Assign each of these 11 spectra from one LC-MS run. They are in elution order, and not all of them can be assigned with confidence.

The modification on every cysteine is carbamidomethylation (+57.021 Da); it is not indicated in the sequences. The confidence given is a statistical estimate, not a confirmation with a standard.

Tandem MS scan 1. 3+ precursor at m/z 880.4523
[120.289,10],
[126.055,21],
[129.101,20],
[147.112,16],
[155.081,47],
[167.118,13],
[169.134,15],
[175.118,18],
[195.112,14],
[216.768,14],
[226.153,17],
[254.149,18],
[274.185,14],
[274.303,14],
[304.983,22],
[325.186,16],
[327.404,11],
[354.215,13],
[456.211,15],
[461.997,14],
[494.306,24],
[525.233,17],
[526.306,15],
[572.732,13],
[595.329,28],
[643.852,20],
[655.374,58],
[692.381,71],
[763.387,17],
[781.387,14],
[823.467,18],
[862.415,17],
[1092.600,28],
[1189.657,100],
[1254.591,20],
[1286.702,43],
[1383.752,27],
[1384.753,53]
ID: GPVAGTGASTPEGTAPPPPTAPAPPKGEK isolated at M+2
How sure: very likely
Molecular formula: C116H185N31O39; Observed mass: 2638.335 Da (M+2 peak)
Peaks accounted for: y1-H2O (129.10), y1 (147.11), b2 (155.08), internal-PP-CO (167.12), internal-PP (195.11), a3 (226.15), b3 (254.15), b4 (325.19), y12 2+ (595.33), y13 2+ (643.85), y6 (655.37), y14 2+ (692.38), b10-H2O (781.39), y8 (823.47), y11 (1092.60), y12 (1189.66), b15 (1254.59), y13 (1286.70), y14 (1383.75), y14 iso1 (1384.75)

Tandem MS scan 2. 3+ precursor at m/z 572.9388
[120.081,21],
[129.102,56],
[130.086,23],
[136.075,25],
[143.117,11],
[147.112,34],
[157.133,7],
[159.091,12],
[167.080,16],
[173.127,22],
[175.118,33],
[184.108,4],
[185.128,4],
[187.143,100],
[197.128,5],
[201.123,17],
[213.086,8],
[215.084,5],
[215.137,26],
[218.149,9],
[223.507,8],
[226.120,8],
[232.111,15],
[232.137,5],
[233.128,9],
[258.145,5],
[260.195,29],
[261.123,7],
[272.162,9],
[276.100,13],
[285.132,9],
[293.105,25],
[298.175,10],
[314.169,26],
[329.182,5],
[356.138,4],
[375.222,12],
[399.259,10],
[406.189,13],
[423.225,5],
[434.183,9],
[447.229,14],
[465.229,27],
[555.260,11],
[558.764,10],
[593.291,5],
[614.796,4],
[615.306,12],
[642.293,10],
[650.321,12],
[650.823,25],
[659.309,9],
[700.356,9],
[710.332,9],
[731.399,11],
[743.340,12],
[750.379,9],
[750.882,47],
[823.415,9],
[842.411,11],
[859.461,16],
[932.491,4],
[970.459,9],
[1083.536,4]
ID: QMNPYIQVTSHQN[+0.9840]R
How sure: very likely
Molecular formula: C72H113N23O24S; Observed mass: 1715.795 Da
Peaks accounted for: Imm-Y (136.08), y1 (175.12), a2 (232.11), b3-H2O (356.14), y4 (555.26), y10-H2O 2+ (614.80), y10-NH3 2+ (615.31), y5 (642.29), b11 2+ (650.32), y6 (743.34), y7 (842.41), y8 (970.46), y9 (1083.54)

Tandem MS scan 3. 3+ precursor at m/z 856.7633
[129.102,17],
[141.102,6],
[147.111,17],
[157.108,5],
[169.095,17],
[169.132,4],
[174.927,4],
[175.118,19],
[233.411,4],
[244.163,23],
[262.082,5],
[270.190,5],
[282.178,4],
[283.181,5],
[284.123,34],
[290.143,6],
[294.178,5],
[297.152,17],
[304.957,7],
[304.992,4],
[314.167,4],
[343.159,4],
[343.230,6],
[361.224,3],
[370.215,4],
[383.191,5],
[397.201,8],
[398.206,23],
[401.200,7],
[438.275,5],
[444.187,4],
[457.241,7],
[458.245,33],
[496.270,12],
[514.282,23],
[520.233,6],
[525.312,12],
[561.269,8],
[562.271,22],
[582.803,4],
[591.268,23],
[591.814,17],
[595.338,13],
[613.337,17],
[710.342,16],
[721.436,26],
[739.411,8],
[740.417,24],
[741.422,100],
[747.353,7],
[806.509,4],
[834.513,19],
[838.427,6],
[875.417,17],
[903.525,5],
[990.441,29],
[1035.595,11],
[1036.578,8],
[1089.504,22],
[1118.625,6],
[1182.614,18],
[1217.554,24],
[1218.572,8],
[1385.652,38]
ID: RLPASPVISNM[+15.9949]PAQVDQGVATEDR isolated at M+1
How sure: near certain
Molecular formula: C107H179N33O38S; Observed mass: 2567.268 Da (M+1 peak)
Peaks accounted for: y1-H2O (157.11), y1 (175.12), b2 (270.19), internal-LPA (282.18), y2 (290.14), internal-PAQ (297.15), internal-QVD (343.16), b7 2+ (361.22), internal-VATE (401.20), b4 (438.28), internal-M[+15.9949]PAQ (444.19), y4 (520.23), b5 (525.31), b11-H2O 2+ (582.80), y5 (591.27), b11 2+ (591.81), b7 (721.44), y7 (747.35), b8 (834.51), b16-NH3 2+ (838.43), y8 (875.42), b9-H2O (903.53), y9 (990.44), b10 (1035.60), y10 (1089.50), b11-CH4SO (1118.63), b11 (1182.61), y11 (1217.55), y13 (1385.65)

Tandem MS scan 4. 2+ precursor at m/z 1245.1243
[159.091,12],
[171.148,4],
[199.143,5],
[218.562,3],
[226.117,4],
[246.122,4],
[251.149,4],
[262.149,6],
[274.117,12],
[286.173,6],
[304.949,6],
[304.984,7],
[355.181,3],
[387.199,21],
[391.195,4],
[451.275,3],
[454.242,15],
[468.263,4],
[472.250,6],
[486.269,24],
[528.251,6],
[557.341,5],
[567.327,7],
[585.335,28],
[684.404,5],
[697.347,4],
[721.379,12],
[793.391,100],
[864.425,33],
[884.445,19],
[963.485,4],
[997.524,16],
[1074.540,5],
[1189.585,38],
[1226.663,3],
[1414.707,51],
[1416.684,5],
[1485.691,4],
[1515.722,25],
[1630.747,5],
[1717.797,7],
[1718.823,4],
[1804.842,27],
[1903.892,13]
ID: VVSWLVSSDTPQPEVAPPAHESR isolated at M+1
How sure: near certain
Molecular formula: C110H170N30O36; Observed mass: 2488.234 Da (M+1 peak)
Peaks accounted for: Imm-W (159.09), a2 (171.15), b2 (199.14), internal-PQ (226.12), internal-SW-CO (246.12), y2 (262.15), internal-SW (274.12), b3 (286.17), internal-SWL (387.20), y3 (391.20), b4-H2O (454.24), b4 (472.25), internal-VSWL (486.27), y4 (528.25), a5 (557.34), b5-H2O (567.33), b5 (585.34), b6 (684.40), y7 (793.39), y8 (864.43), y9 (963.49), b10 (1074.54), y11 (1189.59), y13 (1414.71), y14 (1515.72), y15 (1630.75), y16 (1717.80), y17 (1804.84), y18 (1903.89)

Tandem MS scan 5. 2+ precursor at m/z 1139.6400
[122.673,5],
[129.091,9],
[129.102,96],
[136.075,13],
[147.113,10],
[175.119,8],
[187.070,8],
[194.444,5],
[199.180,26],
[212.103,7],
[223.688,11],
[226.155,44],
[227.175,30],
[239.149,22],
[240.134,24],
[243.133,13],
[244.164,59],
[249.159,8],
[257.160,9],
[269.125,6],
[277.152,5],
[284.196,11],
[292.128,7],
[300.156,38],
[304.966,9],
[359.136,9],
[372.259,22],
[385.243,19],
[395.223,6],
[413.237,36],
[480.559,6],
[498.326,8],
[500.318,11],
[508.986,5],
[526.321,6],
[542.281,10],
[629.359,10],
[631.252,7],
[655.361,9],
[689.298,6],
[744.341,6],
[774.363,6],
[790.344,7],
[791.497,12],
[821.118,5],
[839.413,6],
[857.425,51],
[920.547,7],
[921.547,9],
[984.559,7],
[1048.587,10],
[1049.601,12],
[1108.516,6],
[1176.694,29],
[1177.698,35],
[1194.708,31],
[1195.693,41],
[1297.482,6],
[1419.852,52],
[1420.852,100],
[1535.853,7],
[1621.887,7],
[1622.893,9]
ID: LLGELESDPKPLEIIEQKPK isolated at M+2
How sure: near certain
Molecular formula: C103H174N24O33; Observed mass: 2277.265 Da (M+2 peak)
Peaks accounted for: y1-H2O (129.10), y1 (147.11), internal-GE (187.07), a2 (199.18), y2-H2O (226.16), b2 (227.18), internal-EL (243.13), y2 (244.16), internal-QK (257.16), b3 (284.20), internal-LGE (300.16), y3 (372.26), a4 (385.24), b4-H2O (395.22), b4 (413.24), a5 (498.33), y4 (500.32), b5 (526.32), y5 (629.36), b6 (655.36), b8-H2O (839.41), b8 (857.43), y8 (984.56), y10-H2O (1176.69), y10-NH3 (1177.70), y10 (1194.71), y12 (1419.85), y12 iso1 (1420.85), y14 (1621.89), y14 iso1 (1622.89)

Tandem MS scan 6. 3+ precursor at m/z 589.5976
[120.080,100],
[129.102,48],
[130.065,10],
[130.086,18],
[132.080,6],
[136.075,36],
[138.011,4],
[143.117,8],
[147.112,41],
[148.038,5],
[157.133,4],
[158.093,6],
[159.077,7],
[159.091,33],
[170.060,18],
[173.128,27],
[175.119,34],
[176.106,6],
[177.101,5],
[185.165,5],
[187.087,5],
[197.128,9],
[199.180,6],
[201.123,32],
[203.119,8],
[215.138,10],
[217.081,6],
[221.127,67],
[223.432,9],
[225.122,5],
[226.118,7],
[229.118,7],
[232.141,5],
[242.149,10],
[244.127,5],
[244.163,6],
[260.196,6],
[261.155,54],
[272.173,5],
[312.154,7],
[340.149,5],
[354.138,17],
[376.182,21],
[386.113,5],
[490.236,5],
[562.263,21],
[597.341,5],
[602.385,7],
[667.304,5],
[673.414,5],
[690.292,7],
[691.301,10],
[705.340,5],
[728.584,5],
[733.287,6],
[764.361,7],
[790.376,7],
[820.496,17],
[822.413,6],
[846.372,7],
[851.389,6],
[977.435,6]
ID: TFTDHMLMVEWN[+0.9840]NK
How sure: very likely
Molecular formula: C78H115N19O24S2; Observed mass: 1765.771 Da
Peaks accounted for: Imm-F (120.08), y1-H2O (129.10), y1-NH3 (130.09), y1 (147.11), Imm-W (159.09), internal-VE-CO (201.12), internal-TD (217.08), a2 (221.13), internal-VE (229.12), y2-NH3 (244.13), y2 (261.16), internal-TDH (354.14), y3 (376.18), y4 (562.26), y5 (691.30), b6 (733.29), y6 (790.38), b7 (846.37), b8 (977.44)

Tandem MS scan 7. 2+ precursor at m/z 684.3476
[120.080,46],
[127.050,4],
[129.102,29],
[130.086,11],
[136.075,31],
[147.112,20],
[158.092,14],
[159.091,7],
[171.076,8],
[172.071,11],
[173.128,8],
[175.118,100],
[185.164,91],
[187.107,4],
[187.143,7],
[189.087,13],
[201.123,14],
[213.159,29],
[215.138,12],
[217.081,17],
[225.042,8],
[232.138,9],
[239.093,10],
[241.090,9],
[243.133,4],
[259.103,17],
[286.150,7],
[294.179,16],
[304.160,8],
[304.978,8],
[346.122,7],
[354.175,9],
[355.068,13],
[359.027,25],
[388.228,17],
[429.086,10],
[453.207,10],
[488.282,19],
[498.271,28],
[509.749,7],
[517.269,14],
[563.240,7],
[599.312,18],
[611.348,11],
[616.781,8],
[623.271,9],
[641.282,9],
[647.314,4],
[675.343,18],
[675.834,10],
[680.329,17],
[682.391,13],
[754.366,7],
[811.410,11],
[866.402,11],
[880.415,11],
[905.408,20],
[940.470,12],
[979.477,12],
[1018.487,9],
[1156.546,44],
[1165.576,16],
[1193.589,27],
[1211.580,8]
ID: GNSIIMLEALER with a sodium ion in place of a proton (+21.982 Da); the site is not settled
How sure: toss-up
Observed mass: 1366.681 Da
Peaks accounted for: y1-NH3 (158.09), b2 (172.07), y1 (175.12), b3-H2O (241.09), b3 (259.10), y2-H2O (286.15), y2 (304.16), b4-H2O (354.18), y4 (488.28), parent-H2O 2+ (675.34), parent-NH3 2+ (675.83), y7-NH3 (866.40), b8 (880.42), y8-NH3 (979.48), b11 (1193.59)

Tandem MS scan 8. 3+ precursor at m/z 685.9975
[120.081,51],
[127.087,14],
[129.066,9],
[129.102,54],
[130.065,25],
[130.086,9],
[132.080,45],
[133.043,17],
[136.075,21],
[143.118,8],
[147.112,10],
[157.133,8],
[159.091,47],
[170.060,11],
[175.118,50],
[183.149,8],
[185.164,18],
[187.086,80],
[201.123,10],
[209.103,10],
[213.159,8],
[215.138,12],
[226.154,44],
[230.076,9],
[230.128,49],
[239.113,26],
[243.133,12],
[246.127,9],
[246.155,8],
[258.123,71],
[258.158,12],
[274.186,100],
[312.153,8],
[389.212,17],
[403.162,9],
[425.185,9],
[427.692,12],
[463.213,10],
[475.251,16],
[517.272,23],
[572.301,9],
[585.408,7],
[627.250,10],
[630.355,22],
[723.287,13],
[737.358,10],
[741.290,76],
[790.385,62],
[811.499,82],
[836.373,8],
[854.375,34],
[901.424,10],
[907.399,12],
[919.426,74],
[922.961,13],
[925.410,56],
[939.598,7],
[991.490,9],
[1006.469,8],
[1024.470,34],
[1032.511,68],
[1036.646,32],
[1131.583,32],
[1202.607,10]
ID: HTWSN[+0.9840]NLAVLECLQDVR
How sure: likely
Lower-ranked matches: HTWSNN[+0.9840]LAVLECLQDVR [long shot]
Observed mass: 2054.971 Da
Peaks accounted for (top candidate): Imm-C(cam) (133.04), Imm-W (159.09), y1 (175.12), internal-VL-CO (185.16), internal-VL (213.16), internal-LE-CO (215.14), internal-N[+0.9840]N (230.08), b2 (239.11), internal-LE (243.13), y2 (274.19), y3 (389.21), internal-LEC (403.16), b7 2+ (427.69), b8 2+ (463.21), y4 (517.27), b5 (627.25), y5 (630.36), b6-H2O (723.29), b6 (741.29), y6 (790.39), b7-H2O (836.37), b7 (854.38), y7-H2O (901.42), b8-H2O (907.40), y7 (919.43), b8 (925.41), b9-H2O (1006.47), b9 (1024.47), y8 (1032.51), y9 (1131.58), y10 (1202.61)

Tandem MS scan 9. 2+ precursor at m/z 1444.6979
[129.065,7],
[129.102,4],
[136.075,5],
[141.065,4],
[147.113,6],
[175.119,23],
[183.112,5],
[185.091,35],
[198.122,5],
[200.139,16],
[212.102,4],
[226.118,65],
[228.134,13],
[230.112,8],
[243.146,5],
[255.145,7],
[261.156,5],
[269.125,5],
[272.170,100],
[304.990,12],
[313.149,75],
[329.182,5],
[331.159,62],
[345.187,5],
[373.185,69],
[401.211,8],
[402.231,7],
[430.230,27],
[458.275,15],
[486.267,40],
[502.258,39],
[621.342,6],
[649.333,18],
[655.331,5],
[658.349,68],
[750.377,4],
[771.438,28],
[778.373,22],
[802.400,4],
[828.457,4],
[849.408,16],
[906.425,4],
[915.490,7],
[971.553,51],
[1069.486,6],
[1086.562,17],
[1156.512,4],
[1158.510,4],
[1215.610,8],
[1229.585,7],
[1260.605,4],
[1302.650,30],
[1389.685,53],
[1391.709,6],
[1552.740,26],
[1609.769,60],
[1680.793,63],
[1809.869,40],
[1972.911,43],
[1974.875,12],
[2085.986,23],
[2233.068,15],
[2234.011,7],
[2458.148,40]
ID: TTQVPQFLYEAGYSSEDSIIGVTEPR isolated at M+1
How sure: near certain
Molecular formula: C128H195N31O45; Observed mass: 2887.381 Da (M+1 peak)
Peaks accounted for: internal-AG (129.07), Imm-Y (136.08), y1 (175.12), b2-H2O (185.09), internal-PQ-CO (198.12), internal-QV-CO (200.14), internal-TQ-H2O (212.10), internal-PQ (226.12), internal-QV (228.13), internal-TQ (230.11), y2-NH3 (255.15), internal-FL (261.16), y2 (272.17), b3-H2O (313.15), internal-TQV (329.18), b3 (331.16), internal-PQF (373.19), y3 (401.21), a4 (402.23), b4 (430.23), internal-PQFL (486.27), y4 (502.26), internal-PQFLY (649.33), b6 (655.33), y6 (658.35), y7 (771.44), internal-PQFLYE (778.37), b7 (802.40), b8 (915.49), y9 (971.55), y10 (1086.56), y11 (1215.61), y22 2+ (1229.59), b11-H2O (1260.61), y12 (1302.65), y13 (1389.69), y14 (1552.74), y15 (1609.77), y16 (1680.79), y17 (1809.87), y18 (1972.91), y19 (2085.99), y20 (2233.07), y22 (2458.15)

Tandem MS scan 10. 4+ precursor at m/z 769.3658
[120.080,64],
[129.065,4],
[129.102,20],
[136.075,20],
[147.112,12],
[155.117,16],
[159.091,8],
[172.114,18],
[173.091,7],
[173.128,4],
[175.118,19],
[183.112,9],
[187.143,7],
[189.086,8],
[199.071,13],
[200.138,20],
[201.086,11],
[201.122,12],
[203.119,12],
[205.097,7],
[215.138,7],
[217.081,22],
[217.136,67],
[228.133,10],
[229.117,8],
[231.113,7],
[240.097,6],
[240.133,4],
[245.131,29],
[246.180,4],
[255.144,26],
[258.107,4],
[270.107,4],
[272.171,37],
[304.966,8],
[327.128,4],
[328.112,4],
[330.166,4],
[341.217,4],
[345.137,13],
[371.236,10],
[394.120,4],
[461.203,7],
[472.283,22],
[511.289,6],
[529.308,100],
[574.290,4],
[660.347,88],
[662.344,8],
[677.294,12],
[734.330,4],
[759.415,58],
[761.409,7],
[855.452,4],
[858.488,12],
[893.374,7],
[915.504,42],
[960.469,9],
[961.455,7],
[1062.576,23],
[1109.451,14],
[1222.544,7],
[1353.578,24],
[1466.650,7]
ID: MLSELKEEYDDLAESEQFGVVMGTVPR isolated at M+2
How sure: near certain
Molecular formula: C133H210N32O47S2; Observed mass: 3073.434 Da (M+2 peak)
Peaks accounted for: Imm-F (120.08), Imm-Y (136.08), internal-AE-CO (173.09), internal-LS-CO (173.13), y1 (175.12), internal-LS-H2O (183.11), internal-SE-CO (189.09), internal-SE-H2O (199.07), internal-AE (201.09), internal-LS (201.12), internal-VM-CO (203.12), internal-FG (205.10), internal-SE (217.08), a2 (217.14), y4-NH3 2+ (228.13), internal-DL (229.12), internal-VM (231.11), internal-EQ-H2O (240.10), b2 (245.13), y2-NH3 (255.14), internal-EQ (258.11), y2 (272.17), internal-SEQ-H2O (327.13), internal-LSE (330.17), internal-SEQ (345.14), y3 (371.24), internal-YDD (394.12), b4 (461.20), y4 (472.28), y5 (529.31), b5 (574.29), y6 (660.35), b11 2+ (677.29), y7 (759.42), y8 (858.49), y9 (915.50), b8 (960.47), y10 (1062.58), b11 (1353.58), b12 (1466.65)

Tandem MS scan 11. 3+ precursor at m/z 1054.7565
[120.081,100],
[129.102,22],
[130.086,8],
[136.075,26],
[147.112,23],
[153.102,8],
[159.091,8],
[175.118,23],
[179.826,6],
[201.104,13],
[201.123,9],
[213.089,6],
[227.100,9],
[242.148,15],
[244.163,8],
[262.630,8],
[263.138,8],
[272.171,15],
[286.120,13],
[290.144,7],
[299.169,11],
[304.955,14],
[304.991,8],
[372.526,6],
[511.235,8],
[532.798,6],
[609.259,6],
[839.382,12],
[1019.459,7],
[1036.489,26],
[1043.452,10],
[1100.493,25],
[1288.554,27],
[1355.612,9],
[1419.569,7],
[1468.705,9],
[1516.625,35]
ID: NGEEGMDIDDTFSSFPMGMGGFTNMNFGR isolated at M+1
How sure: likely
Lower-ranked matches: N[+0.9840]GEEGMDIDDTFSSFPMGMGGFTNMNFGR [long shot]
Observed mass: 3161.248 Da (M+1 peak)
Peaks accounted for (top candidate): Imm-F (120.08), y1 (175.12), internal-PMG (286.12), y7 (839.38), y19 2+ (1043.45), y10 (1100.49), y12 (1288.55)

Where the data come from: The sample was obtained from Mus musculus. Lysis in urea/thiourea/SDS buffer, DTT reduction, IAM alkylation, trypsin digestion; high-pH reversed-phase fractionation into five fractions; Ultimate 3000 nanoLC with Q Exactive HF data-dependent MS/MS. Sample details: material: male germ cells; fraction: fraction 2. The proteins underwent trypsin digestion. Mass spectrometer: Q Exactive HF. Fragmentation method: HCD.